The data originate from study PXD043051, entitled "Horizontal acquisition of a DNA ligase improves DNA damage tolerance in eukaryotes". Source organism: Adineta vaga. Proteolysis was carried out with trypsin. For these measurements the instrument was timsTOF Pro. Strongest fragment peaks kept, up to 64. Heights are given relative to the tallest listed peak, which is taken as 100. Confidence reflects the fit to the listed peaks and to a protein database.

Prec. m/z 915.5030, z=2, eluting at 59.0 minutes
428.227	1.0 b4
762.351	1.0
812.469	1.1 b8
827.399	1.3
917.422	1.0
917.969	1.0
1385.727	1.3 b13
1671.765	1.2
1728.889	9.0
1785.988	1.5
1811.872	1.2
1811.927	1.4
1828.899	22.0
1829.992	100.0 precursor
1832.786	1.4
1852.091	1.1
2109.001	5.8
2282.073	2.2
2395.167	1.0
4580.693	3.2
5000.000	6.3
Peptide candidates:
1. RVGDTLIGLATQC(+57.02)VQAK (toss-up, 60%)